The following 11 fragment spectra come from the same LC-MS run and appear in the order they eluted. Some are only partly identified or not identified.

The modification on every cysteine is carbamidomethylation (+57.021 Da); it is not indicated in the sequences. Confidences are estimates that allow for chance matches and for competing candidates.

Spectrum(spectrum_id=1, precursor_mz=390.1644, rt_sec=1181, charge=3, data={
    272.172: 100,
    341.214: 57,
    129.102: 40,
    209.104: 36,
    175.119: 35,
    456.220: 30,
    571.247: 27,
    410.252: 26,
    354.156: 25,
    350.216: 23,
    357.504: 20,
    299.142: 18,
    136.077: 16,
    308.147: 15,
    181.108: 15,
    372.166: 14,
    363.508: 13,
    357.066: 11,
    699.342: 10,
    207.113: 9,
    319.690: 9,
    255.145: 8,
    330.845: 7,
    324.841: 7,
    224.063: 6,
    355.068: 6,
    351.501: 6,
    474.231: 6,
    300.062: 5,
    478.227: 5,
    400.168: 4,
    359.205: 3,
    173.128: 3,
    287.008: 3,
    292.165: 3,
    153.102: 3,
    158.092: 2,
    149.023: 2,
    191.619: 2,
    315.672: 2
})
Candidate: HAYKDDS[Phospho]PR
Reliability: confident, 99%
Alternatives: -
Modifications: phosphorylation on S7; Precursor mass error: +0.3 ppm; Stretches of unproven order: H1-A2, K4-D5, D6-S7
Ion assignments:
  136.077 Y immonium
  158.092 y1-NH3
  175.119 y1
  181.108 a2
  209.104 b2
  255.145 y2-NH3
  272.172 y2
  292.165 int YK
  299.142 b5-H2O++
  308.147 b5++
  354.156 b3-H2O
  357.504 precursor-H3PO4+++
  372.166 b3
  400.168 b7-H3PO4++
  456.220 y4-H3PO4
  478.227 int AYKD
  571.247 y5-H3PO4
  699.342 y6-H3PO4

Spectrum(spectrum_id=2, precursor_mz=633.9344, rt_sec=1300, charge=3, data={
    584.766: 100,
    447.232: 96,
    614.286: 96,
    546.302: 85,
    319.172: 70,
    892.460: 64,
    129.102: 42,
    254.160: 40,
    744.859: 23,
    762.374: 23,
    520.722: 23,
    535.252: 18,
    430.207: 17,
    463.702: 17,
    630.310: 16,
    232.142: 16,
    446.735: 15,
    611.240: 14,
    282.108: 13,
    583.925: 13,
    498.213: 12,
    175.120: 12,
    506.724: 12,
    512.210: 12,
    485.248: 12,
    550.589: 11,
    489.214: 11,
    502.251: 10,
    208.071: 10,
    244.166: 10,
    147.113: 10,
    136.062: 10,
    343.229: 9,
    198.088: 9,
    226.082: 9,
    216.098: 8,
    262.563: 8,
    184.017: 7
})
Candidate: RPSGSEQS[Phospho]DNESVQSGR
Reliability: confident, 98%
Alternatives: -
Modifications: phosphorylation on S8; Precursor mass error: +3.0 ppm; Stretches of unproven order: R1-P2, S3-S5, Q7-N10, E11-S12
Ion assignments:
  175.120 y1
  198.088 int QS-H2O
  216.098 int QS
  232.142 y2
  254.160 b2
  319.172 y3
  430.207 y4-NH3
  447.232 y4
  463.702 b9-H3PO4++
  485.248 b5
  520.722 b10-H3PO4++
  546.302 y5
  614.286 b6
  762.374 y7

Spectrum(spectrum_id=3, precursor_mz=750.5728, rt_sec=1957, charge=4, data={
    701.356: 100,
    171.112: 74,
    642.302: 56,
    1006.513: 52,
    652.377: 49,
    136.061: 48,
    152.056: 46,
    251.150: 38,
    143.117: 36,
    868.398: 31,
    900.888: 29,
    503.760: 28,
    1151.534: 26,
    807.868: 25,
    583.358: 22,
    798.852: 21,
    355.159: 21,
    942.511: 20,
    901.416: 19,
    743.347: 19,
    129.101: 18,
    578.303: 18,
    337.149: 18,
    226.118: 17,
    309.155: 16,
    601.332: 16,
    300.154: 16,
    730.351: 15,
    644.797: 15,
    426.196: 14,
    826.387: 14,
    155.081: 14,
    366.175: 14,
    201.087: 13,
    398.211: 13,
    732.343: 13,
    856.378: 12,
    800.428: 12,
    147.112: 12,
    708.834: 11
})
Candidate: VAEPGAEATSSTGEES[Phospho]GSEHPPAVPM[Oxidation]HNK
Reliability: probable, 85%
Alternatives: something else [unlikely, 15%]
Modifications: phosphorylation on S16 and oxidation on M26; Precursor mass error: -1.0 ppm; Stretches of unproven order: V1-A2, P4-T9, S10-S16, G17-H20, P21-V24, P25-M26, H27-N28
Ion assignments:
  129.101 y1-H2O
  143.117 a2
  147.112 y1
  171.112 b2
  226.118 int PGA
  300.154 b3
  355.159 int AEPG
  398.211 y3
  426.196 int PGAEA
  503.760 y9++
  578.303 y5-CH4SO
  642.302 y5
  708.834 y13++
  743.347 y14-H3PO4++
  807.868 y15-H3PO4++
  826.387 b9
  900.888 y17-H3PO4++
  942.511 y9-CH4SO
  1006.513 y9

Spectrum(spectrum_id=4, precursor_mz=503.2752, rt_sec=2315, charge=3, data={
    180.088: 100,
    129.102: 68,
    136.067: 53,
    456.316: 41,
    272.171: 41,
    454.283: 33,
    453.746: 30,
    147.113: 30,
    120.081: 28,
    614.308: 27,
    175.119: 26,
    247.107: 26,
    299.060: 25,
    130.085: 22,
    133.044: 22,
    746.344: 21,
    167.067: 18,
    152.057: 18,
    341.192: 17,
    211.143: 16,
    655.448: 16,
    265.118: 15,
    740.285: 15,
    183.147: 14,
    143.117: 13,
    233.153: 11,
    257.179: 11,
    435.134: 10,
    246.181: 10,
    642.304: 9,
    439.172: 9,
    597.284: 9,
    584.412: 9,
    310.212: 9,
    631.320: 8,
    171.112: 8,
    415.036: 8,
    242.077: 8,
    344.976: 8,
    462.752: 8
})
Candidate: KT[Phospho]SEVDLAKPLVK
Reliability: possible, 60%
Alternatives: KTS[Phospho]EVDLAKPLVK [possible, 40%]
Positional isomers that this scan does not fully resolve.
Ion assignments for the first candidate:
  129.102 y1-H2O
  130.085 y1-NH3
  147.113 y1
  246.181 y2
  456.316 y4
  584.412 y5
  642.304 b6-H3PO4
  655.448 y6
  740.285 b6

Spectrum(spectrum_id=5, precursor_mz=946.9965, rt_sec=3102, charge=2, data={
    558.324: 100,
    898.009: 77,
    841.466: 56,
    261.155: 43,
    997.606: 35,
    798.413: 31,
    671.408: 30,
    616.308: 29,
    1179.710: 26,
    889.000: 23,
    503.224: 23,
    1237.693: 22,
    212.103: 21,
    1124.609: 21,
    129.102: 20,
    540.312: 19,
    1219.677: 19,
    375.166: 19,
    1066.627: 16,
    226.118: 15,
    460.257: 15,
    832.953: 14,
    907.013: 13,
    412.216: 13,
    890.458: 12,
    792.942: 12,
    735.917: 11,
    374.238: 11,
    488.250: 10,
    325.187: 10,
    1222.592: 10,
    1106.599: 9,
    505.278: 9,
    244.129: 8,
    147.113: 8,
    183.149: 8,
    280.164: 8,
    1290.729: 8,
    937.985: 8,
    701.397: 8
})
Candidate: IPNYQLS[Phospho]PTKLPSINK
Reliability: confident, 99%
Alternatives: -
Modifications: phosphorylation on S7; Precursor mass error: -1.3 ppm; Stretches of unproven order: P2-N3, L6-S7, P8-K10, P12-S13
Ion assignments:
  129.102 y1-H2O
  147.113 y1
  183.149 a2
  212.103 int PN
  244.129 y2-NH3
  261.155 y2
  325.187 b3
  374.238 y3
  375.166 int PNY
  412.216 int PSIN
  460.257 a4
  488.250 b4
  503.224 int PNYQ
  540.312 y5-H2O
  558.324 y5
  616.308 b5
  671.408 y6
  735.917 y13-H3PO4++
  792.942 y14-H3PO4++
  798.413 b7-H3PO4
  841.466 y15-H3PO4++
  890.458 y15++
  898.009 precursor-H3PO4++
  937.985 precursor-H2O++
  997.606 y9
  1066.627 y10-H3PO4
  1124.609 b10-H3PO4
  1179.710 y11-H3PO4
  1222.592 b10
  1237.693 b11-H3PO4

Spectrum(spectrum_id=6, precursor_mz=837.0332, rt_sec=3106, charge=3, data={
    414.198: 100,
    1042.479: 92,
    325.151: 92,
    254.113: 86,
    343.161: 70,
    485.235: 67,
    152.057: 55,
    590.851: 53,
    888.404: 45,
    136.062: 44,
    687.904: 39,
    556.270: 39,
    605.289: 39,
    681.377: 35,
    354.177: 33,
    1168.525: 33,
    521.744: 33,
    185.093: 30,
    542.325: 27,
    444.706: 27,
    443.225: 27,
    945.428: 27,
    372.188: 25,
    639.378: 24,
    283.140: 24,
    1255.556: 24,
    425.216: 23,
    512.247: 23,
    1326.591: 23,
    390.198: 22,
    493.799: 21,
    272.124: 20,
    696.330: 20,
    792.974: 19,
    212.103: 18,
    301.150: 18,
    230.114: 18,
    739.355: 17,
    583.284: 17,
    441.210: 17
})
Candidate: [Acetyl]-AASAAAASAAAASAASGS[Phospho]PGPGEGSAGGEK
Reliability: likely, 75%
Alternatives: [Acetyl]-AASAAAASAAAASAAS[Phospho]GSPGPGEGSAGGEK [unlikely, 5%]; something else [unlikely, 20%]
Positional isomers that this scan does not fully resolve.
Ion assignments for the first candidate:
  185.093 b2
  212.103 int GPG
  230.114 int ASA
  254.113 b3-H2O
  272.124 b3
  301.150 int ASAA
  325.151 b4-H2O
  343.161 b4
  372.188 y4-H2O
  390.198 y4
  414.198 b5
  443.225 y5-H2O
  444.706 y10++
  485.235 b6
  521.744 y12++
  556.270 b7
  605.289 y7
  696.330 b9-H2O
  888.404 y10
  945.428 y11
  1042.479 y12
  1168.525 y14-H3PO4
  1255.556 y15-H3PO4
  1326.591 y16-H3PO4

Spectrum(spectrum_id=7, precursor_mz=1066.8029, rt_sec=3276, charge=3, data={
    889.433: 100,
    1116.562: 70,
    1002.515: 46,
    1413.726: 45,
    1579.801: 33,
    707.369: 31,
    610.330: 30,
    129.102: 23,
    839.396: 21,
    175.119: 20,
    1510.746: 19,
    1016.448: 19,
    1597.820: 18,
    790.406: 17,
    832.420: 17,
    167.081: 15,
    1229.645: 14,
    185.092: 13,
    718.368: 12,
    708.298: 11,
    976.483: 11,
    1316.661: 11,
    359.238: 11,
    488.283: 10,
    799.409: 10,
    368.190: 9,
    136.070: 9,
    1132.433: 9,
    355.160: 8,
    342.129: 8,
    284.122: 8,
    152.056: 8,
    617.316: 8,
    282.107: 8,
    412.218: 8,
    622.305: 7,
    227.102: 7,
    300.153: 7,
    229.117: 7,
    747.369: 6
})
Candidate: QEKPSS[Phospho]PSPMPSSTPS[Phospho]PSLNLGNTEEAIR
Reliability: unlikely, 35%
Alternatives: QEKPSSPS[Phospho]PMPSSTPS[Phospho]PSLNLGNTEEAIR [unlikely, 30%]; QEKPS[Phospho]SPSPMPSSTPS[Phospho]PSLNLGNTEEAIR [unlikely, 10%]; QEKPSS[Phospho]PSPMPSST[Phospho]PSPSLNLGNTEEAIR [unlikely, 5%]; something else [unlikely, 20%]
Positional isomers that this scan does not fully resolve.
Ion assignments for the first candidate:
  175.119 y1
  185.092 b3-NH3++
  359.238 y3
  368.190 b3-H2O
  412.218 int PSLN
  488.283 y4
  617.316 y5
  707.369 y13++
  718.368 y6
  790.406 y15-H3PO4++
  832.420 y7
  839.396 y15++
  889.433 y8
  976.483 y19-H3PO4++
  1002.515 y9
  1116.562 y10
  1132.433 b10-NH3
  1229.645 y11
  1316.661 y12
  1413.726 y13
  1579.801 y15-H3PO4

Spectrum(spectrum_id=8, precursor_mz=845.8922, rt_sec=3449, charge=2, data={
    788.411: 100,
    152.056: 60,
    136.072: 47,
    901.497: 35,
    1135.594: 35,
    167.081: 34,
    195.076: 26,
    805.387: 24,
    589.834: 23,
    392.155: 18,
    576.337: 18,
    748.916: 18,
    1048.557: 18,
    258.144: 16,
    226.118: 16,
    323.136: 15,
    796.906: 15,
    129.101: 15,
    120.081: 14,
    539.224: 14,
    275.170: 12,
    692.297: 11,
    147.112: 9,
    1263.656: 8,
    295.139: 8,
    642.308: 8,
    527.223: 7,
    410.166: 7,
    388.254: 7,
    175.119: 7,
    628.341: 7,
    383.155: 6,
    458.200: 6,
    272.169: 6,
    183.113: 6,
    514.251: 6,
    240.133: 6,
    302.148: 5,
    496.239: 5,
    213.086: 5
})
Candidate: YS[Phospho]PQSFLPDSTIQK
Reliability: confident, 99%
Alternatives: -
Modifications: phosphorylation on S2; Precursor mass error: +2.8 ppm; Stretches of unproven order: Y1-P3, P8-D9, S10-T11
Ion assignments:
  120.081 F immonium
  129.101 y1-H2O
  147.112 y1
  213.086 int PD
  226.118 int PQ
  258.144 y2-NH3
  275.170 y2
  388.254 y3
  458.200 b4-H3PO4
  514.251 int PDSTI
  576.337 y5
  642.308 int PDSTIQ
  692.297 b6-H3PO4
  788.411 y7
  796.906 precursor-H3PO4++
  805.387 b7-H3PO4
  901.497 y8
  1048.557 y9
  1135.594 y10
  1263.656 y11

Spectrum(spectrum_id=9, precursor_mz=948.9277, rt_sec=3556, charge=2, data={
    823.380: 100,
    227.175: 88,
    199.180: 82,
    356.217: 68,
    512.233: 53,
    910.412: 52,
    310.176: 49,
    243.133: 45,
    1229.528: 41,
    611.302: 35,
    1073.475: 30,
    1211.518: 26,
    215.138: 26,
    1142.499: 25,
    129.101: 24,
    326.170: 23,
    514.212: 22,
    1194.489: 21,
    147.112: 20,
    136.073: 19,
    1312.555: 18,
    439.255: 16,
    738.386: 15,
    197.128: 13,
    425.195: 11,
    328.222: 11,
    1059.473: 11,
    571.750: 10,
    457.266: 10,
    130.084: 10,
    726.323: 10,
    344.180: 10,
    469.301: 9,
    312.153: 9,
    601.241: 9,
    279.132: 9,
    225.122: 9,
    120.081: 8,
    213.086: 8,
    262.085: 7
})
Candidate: LLELTSS[Phospho]YSPDVSDYK
Reliability: probable, 90%
Alternatives: LLELTS[Phospho]SYSPDVSDYK [unlikely, 5%]
Positional isomers that this scan does not fully resolve.
Modifications: phosphorylation on S7; Precursor mass error: -1.7 ppm; Stretches of unproven order: T5-S7, S13-D14
Ion assignments for the first candidate:
  129.101 y1-H2O
  130.084 y1-NH3
  147.112 y1
  197.128 int LT-H2O
  199.180 a2
  213.086 int PD
  215.138 int LT
  225.122 int LE-H2O
  227.175 b2
  243.133 int LE
  310.176 y2
  312.153 int PDV
  326.170 int ELT-H2O
  328.222 a3
  344.180 int ELT
  356.217 b3
  457.266 int LELT
  469.301 b4
  512.233 y4
  514.212 int PDVSD
  571.750 y10-H3PO4++
  611.302 y5
  726.323 y6
  823.380 y7
  910.412 y8
  1073.475 y9
  1142.499 y10-H3PO4
  1229.528 y11-H3PO4

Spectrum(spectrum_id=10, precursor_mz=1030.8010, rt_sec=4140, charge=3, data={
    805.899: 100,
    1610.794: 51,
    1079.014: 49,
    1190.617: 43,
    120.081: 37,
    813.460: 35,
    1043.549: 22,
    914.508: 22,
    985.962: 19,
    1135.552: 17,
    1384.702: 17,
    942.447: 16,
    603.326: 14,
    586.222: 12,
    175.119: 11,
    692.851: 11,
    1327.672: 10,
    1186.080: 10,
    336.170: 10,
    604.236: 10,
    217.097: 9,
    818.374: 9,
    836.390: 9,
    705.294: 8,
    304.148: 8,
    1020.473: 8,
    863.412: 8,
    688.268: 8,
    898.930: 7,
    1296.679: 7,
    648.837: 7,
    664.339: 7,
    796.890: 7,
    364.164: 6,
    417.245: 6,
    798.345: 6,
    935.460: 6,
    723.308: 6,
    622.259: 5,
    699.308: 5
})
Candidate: FS[Phospho]FSGNTLVSSSADPEGHFETPIWIER
Reliability: likely, 65%
Alternatives: FSFS[Phospho]GNTLVSSSADPEGHFETPIWIER [unlikely, 35%]
Positional isomers that this scan does not fully resolve.
Ion assignments for the first candidate:
  120.081 F immonium
  175.119 y1
  217.097 b2-H3PO4
  364.164 b3-H3PO4
  417.245 y3
  603.326 y4
  622.259 b6-H3PO4
  664.339 y10++
  692.851 y11++
  723.308 b7-H3PO4
  796.890 y13-H2O++
  805.899 y13++
  813.460 y6
  836.390 b8-H3PO4
  863.412 y14++
  898.930 y15++
  914.508 y7
  935.460 b9-H3PO4
  942.447 y16++
  985.962 y17++
  1020.473 y18-H2O++
  1043.549 y8
  1079.014 y19++
  1135.552 y20++
  1186.080 y21++
  1190.617 y9
  1327.672 y10
  1384.702 y11
  1610.794 y13

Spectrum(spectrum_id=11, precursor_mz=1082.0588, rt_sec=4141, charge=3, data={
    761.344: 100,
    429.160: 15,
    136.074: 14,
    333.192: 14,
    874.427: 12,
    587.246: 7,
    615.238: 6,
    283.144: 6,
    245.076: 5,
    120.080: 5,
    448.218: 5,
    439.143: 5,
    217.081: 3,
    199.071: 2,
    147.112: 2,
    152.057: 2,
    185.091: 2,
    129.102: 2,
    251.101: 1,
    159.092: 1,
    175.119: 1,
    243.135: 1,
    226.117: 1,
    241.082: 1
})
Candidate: YFDTNS[Phospho]EVEEES[Phospho]EEDEDYIPSEDWK
Reliability: unlikely, 20%
Alternatives: YFDT[Phospho]NSEVEEES[Phospho]EEDEDYIPSEDWK [unlikely, 10%]; YFDT[Phospho]NS[Phospho]EVEEESEEDEDYIPSEDWK [unlikely, 10%]; YFDTNSEVEEES[Phospho]EEDEDY[Phospho]IPSEDWK [unlikely, 5%]; something else [possible, 55%]
Positional isomers that this scan does not fully resolve.
Ion assignments for the first candidate:
  120.080 F immonium
  129.102 y1-H2O
  136.074 Y immonium
  147.112 y1
  159.092 W immonium
  185.091 int PS
  199.071 int DT-H2O
  217.081 int DT
  245.076 int ED
  283.144 a2
  333.192 y2
  429.160 int PSED
  448.218 y3
  615.238 int PSEDW
  761.344 y6
  874.427 y7

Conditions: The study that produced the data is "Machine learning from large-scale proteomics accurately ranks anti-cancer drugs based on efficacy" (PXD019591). The origin of the sample is Homo sapiens. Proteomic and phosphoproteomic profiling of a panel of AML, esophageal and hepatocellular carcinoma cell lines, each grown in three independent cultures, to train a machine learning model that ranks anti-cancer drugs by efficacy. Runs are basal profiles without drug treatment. Experimental condition: material: cancer cell line. Cleaved with trypsin. The experiment used Q Exactive Plus as its mass spectrometer.